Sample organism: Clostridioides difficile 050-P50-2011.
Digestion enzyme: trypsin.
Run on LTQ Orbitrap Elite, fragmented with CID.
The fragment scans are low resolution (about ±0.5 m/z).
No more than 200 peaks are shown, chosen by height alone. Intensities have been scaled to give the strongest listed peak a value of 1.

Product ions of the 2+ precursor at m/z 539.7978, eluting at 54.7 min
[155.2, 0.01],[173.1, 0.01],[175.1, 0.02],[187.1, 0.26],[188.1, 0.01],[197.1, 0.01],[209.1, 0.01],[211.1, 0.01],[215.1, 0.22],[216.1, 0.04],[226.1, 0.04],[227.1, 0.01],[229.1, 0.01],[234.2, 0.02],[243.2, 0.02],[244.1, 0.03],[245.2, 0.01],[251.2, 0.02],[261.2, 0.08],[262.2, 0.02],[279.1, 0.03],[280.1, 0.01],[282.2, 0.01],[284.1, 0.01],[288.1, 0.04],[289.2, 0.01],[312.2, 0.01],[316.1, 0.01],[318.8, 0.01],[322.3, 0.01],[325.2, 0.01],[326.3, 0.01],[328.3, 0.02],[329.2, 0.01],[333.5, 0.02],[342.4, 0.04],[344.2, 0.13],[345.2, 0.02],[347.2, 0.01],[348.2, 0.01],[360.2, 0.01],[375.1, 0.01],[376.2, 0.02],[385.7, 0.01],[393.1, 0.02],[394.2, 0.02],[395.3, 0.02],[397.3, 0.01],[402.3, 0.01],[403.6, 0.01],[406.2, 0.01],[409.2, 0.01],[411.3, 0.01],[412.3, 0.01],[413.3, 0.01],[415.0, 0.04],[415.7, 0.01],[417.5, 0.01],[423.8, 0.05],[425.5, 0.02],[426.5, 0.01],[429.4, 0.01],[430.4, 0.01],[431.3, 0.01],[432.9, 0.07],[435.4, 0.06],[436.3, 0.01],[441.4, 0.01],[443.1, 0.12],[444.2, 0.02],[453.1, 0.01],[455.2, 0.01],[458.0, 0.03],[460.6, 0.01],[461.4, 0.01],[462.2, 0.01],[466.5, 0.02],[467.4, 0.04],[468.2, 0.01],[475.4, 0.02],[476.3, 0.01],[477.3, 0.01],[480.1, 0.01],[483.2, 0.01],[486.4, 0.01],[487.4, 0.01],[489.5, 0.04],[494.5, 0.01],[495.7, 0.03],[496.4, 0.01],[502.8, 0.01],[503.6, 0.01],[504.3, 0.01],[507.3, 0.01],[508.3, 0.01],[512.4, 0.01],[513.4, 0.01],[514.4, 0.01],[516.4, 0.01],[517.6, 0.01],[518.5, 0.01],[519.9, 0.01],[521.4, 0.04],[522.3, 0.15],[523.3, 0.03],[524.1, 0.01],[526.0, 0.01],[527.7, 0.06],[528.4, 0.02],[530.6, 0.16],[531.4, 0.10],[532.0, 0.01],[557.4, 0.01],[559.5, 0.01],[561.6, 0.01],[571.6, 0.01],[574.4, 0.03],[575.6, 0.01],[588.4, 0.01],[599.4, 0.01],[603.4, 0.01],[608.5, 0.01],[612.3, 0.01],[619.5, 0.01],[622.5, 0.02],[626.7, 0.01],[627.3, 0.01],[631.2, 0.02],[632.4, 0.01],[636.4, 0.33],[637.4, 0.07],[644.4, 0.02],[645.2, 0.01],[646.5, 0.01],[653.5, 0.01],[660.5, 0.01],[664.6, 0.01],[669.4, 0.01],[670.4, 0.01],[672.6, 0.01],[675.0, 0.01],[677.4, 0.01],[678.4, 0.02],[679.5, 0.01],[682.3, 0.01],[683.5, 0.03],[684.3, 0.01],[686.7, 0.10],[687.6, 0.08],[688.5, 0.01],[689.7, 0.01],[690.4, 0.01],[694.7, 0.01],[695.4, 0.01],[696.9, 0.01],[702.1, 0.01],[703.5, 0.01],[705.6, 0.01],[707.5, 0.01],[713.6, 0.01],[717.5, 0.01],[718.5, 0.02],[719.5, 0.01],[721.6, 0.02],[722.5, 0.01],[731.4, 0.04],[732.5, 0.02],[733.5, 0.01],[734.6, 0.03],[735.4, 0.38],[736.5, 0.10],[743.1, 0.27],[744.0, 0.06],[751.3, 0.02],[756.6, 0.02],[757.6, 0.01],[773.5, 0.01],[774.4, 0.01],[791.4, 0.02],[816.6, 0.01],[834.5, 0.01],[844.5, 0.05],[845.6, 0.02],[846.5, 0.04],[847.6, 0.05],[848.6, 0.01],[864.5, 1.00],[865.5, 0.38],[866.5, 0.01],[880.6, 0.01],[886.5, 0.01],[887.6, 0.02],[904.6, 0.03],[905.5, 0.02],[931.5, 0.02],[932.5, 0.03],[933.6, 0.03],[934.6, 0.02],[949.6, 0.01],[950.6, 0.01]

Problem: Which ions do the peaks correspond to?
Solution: 175.1 y1 | 288.1 y2 | 435.4 y3 | 522.3 y4 | 636.4 y5 | 735.4 y6 | 864.5 y7 | 432.9 y7²⁺ | 215.1 b2 | 344.2 b3 | 443.1 b4 | 904.6 b8 | 846.5 y7-H2O | 187.1 a2 | 530.6 precursor-H2O²⁺ | 436.3 y3 13C | 444.2 b4 13C | 523.3 y4 13C | 637.4 y5 13C | 736.5 y6 13C | 865.5 y7 13C | 905.5 b8 13C

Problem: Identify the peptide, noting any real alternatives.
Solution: TLEVNSFIR - 0.99